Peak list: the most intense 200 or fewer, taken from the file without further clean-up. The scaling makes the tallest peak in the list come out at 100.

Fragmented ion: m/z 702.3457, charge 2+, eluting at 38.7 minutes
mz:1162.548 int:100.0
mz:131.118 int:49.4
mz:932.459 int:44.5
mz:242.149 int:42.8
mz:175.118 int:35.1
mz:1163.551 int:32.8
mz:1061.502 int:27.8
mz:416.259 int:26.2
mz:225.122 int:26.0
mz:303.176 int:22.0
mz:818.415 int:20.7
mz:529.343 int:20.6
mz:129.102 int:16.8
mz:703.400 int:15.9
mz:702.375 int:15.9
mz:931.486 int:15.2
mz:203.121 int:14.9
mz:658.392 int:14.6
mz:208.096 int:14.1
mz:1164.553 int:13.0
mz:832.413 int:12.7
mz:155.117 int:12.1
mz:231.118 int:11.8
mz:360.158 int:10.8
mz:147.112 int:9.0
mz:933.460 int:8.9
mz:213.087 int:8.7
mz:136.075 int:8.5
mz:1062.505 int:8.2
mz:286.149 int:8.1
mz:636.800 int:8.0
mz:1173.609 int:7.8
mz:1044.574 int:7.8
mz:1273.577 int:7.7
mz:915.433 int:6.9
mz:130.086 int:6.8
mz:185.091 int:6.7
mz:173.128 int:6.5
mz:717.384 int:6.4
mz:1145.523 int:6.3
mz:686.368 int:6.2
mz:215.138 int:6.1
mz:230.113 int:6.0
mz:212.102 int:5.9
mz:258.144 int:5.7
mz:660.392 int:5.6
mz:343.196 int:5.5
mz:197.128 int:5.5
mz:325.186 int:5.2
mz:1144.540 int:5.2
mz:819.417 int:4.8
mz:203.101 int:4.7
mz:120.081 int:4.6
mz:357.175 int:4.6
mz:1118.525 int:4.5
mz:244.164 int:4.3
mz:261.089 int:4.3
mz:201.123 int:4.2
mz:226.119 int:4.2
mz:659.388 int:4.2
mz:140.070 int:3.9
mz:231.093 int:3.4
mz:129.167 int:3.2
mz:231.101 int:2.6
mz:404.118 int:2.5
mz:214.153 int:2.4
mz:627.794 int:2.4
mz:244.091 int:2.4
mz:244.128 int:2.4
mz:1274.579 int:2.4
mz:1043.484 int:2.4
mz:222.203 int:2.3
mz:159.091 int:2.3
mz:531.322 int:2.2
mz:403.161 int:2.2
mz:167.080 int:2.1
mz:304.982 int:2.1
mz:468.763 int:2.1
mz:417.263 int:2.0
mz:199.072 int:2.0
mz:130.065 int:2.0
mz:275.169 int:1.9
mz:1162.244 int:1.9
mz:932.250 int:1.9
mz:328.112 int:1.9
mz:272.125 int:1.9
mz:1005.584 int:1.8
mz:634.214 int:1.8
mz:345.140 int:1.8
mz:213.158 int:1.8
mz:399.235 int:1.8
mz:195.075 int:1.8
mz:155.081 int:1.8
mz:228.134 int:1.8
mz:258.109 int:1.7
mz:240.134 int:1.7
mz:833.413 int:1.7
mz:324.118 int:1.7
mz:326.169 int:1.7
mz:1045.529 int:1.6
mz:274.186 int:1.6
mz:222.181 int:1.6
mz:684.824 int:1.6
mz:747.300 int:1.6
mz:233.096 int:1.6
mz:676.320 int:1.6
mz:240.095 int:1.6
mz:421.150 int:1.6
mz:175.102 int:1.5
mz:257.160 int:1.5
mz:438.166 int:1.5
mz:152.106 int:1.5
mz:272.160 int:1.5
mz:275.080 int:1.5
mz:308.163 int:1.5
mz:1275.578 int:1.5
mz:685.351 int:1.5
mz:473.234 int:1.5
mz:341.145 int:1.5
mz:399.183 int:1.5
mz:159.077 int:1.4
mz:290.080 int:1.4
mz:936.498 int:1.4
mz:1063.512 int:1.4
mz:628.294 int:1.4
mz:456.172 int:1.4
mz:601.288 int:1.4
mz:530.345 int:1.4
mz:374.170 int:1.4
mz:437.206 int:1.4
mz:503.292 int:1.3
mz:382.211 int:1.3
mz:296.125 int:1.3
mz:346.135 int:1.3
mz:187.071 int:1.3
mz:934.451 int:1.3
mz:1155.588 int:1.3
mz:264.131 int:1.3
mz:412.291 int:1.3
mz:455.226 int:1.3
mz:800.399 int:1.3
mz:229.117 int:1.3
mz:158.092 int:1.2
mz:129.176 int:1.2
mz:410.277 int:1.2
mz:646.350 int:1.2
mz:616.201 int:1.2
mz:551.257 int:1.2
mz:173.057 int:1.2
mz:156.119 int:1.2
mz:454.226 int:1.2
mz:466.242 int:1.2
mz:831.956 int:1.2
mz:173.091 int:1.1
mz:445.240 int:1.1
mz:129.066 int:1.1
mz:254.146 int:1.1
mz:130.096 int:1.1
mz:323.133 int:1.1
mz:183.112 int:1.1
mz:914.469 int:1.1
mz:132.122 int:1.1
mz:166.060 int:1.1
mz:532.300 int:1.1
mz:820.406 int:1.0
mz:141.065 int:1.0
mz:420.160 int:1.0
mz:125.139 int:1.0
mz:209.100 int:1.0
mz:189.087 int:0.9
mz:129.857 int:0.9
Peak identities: 1162.55 is y9; 932.46 is y7; 242.15 is b2; 175.12 is y1; 1163.55 is y9 isotope; 1061.50 is y8; 416.26 is y3; 225.12 is b2-NH3; 303.18 is y2; 818.42 is y6; 529.34 is y4; 658.39 is y5; 1164.55 is y9 2nd isotope; 933.46 is y7 isotope; 1062.51 is y8 isotope; 286.15 is y2-NH3; 636.80 is y10-H2O^2+; 1273.58 is y10-NH3; 915.43 is y7-NH3; 1145.52 is y9-NH3; 230.11 is internal-QT; 212.10 is internal-QT-H2O; 343.20 is b3; 325.19 is b3-H2O; 1144.54 is y9-H2O; 819.42 is y6 isotope; 214.15 is a2; 244.09 is internal-EN; 1274.58 is y10-NH3 isotope; 1043.48 is y8-H2O; 403.16 is internal-C(+57.02)EL; 417.26 is y3 isotope; 345.14 is internal-TEN; 399.24 is y3-NH3; 326.17 is b3-NH3; 275.08 is internal-NC(+57.02); 1275.58 is y10-NH3 2nd isotope; 290.08 is internal-C(+57.02)E; 1063.51 is y8 2nd isotope; 530.35 is y4 isotope; 800.40 is y6-H2O; 158.09 is y1-NH3; 454.23 is b4-H2O
Proposed sequence: LQTENC(+57.02)ELLQR
Match confidence: 99%
Chemical formula: C57H98N18O21S | Mass error: -7.6 ppm | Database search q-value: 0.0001 | Source protein: General vesicular transport factor p115 (Uso1, Q9Z1Z0) | Position in protein: 811-821 | Precursor neutral mass: 1402.677 Da
Probably mixed in: VMEIVDADEKVR, 2+, precursor 702.36. Ions: 231.12 is b2; 274.19 is y2; 360.16 is b3; 531.32 is y4; 646.35 is y5; 717.38 is y6; 832.41 is y7; 931.49 is y8; 1173.61 is y10

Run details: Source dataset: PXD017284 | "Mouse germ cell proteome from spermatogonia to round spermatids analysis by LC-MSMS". Organism of origin: Mus musculus. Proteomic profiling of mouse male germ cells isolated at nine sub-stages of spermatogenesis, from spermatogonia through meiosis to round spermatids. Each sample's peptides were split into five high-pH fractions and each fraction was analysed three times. Sample details: material: male germ cells; fraction: fraction 1. Proteins were digested with trypsin. Acquired on Q Exactive HF with HCD.